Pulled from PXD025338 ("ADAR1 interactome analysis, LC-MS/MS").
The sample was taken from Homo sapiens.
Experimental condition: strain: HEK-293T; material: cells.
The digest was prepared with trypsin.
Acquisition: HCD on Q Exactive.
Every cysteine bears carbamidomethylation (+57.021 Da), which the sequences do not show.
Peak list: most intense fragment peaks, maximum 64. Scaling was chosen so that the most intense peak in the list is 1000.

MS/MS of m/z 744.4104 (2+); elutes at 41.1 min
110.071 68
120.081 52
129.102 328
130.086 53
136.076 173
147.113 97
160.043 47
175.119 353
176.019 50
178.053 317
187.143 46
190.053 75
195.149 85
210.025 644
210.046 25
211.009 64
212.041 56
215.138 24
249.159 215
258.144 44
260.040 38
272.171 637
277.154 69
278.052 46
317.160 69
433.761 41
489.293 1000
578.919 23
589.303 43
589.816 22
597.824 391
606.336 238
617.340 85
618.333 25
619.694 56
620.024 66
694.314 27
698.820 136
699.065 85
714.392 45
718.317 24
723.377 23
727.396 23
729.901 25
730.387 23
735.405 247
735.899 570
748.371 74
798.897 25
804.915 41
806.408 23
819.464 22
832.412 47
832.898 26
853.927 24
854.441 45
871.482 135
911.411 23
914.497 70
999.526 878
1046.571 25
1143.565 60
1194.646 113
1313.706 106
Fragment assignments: 136.076 imm. Y | 175.119 y1 | 249.159 a2 | 277.154 b2 | 489.293 y3 | 597.824 y10-NH3 2+ | 606.336 y10 2+ | 617.340 b5 | 735.405 prec-H2O 2+ | 735.899 prec-NH3 2+ | 871.482 y7 | 999.526 b9 | 1194.646 y10-NH3 | 1313.706 b11
Candidate: YIPSRGPLDKWR, probable, 90%
Calculated monoisotopic mass: 1486.8045 Da; Organism: Homo sapiens